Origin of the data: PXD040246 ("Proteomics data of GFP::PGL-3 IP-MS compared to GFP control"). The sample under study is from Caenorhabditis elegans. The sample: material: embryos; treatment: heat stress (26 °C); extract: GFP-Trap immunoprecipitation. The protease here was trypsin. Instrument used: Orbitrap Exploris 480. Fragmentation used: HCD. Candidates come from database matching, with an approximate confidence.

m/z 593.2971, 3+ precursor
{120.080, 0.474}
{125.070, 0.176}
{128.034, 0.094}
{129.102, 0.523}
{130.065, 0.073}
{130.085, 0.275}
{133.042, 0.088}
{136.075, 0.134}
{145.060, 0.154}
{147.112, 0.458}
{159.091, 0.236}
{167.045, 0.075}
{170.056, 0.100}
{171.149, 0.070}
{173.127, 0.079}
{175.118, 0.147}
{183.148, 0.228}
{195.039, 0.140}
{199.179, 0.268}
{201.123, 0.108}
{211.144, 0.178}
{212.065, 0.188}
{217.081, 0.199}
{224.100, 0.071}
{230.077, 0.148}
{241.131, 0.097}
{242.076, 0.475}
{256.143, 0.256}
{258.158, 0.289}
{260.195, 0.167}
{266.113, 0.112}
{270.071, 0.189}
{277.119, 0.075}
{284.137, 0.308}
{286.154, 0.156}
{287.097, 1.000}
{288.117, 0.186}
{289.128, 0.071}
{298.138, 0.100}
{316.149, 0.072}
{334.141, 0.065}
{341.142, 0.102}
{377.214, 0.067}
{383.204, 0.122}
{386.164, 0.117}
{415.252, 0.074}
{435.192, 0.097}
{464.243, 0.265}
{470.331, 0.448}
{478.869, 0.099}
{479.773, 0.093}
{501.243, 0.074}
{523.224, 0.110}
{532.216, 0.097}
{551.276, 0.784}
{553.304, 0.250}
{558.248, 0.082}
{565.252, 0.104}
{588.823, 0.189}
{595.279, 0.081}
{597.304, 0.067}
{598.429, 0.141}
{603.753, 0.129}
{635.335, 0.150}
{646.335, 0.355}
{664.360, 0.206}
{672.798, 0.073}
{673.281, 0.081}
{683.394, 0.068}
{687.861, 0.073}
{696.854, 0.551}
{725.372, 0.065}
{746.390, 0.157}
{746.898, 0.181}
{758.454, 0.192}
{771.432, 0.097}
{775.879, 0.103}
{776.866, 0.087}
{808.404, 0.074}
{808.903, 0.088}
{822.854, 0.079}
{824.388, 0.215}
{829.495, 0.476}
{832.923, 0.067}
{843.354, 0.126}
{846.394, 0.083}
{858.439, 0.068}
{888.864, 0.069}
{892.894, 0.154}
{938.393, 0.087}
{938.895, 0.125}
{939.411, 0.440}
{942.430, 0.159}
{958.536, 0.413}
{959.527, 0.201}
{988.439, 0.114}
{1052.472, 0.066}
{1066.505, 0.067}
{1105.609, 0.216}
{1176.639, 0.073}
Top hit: D[+57.0215]NVTDAFEAC[+57.0215]KPLLK
Conf.: 0.65
Other possibilities: [+57.0215]-DNVTDAFEAC[+57.0215]KPLLK [0.10]
The fragments leave the site open.
Neutral mass: 1776.869 Da
Explained peaks, assuming the first: 120.080: imm. F, 129.102: y1-H2O, 130.085: y1-NH3, 133.042: imm. C(cam), 145.060: a1, 147.112: y1, 260.195: y2, 270.071: b2-NH3, 287.097: b2, 288.117: int. TDA, 298.138: int. VTD-H2O, 316.149: int. VTD, 334.141: int. DAF, 386.164: b3, 415.252: y7++, 470.331: y4, 479.773: y8++, 553.304: y9++, 588.823: y10++, 598.429: y5, 646.335: y11++, 673.281: b6, 687.861: y12-H2O++, 696.854: y12++, 746.390: y13++, 746.898: y13++ isotope, 758.454: y6, 829.495: y7, 958.536: y8, 1105.609: y9, 1176.639: y10